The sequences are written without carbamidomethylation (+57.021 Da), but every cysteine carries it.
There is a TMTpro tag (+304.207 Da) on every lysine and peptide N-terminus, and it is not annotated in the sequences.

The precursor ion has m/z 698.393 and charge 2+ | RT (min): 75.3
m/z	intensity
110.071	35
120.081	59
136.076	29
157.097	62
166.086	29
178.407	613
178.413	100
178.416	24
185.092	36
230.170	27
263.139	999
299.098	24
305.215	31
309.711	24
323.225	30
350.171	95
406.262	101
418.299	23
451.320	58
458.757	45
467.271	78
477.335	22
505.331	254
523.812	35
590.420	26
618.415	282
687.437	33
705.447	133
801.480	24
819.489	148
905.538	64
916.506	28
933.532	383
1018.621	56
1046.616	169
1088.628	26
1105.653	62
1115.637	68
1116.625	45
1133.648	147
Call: TVLSNNLSPF, 0.99
Modified residues: only the fixed ones
Formula: C57[13C]7H103N13[15N]2O19
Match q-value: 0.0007
Neutral mass: 1394.771 Da
Specificity: one end was not made by the enzyme
Residues the ladder does not order: none
Ion assignments:
110.071	35	n/a
120.081	59	imm F
136.076	29	n/a
157.097	62	int SP-CO
166.086	29	y1
178.407	613	n/a
178.413	100	n/a
178.416	24	n/a
185.092	36	int SP
230.170	27	n/a
263.139	999	y2
299.098	24	n/a
305.215	31	tag ion
309.711	24	n/a
323.225	30	n/a
350.171	95	y3
406.262	101	b1
418.299	23	n/a
451.320	58	n/a
458.757	45	n/a
467.271	78	n/a
477.335	22	a2
505.331	254	b2
523.812	35	n/a
590.420	26	a3
618.415	282	b3
687.437	33	b4-H2O
705.447	133	b4
801.480	24	b5-H2O
819.489	148	b5
905.538	64	a6
916.506	28	b6-NH3
933.532	383	b6
1018.621	56	a7
1046.616	169	b7
1088.628	26	n/a
1105.653	62	a8
1115.637	68	b8-H2O
1116.625	45	b8-NH3
1133.648	147	b8

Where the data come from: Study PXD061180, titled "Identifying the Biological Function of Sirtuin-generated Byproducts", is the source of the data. Biological source: Homo sapiens. Sample details: strain: HCT116; material: cell lysate; extract: soluble fraction after 48-58 °C heat gradient; multiplexed treatments: water control, O-acetyl-ADP-ribose, ADP-ribose, nicotinamide, NAD, AMP (1 mM each). Peptides were produced with trypsin as the protease. Instrument and fragmentation method: Orbitrap Fusion Lumos, HCD.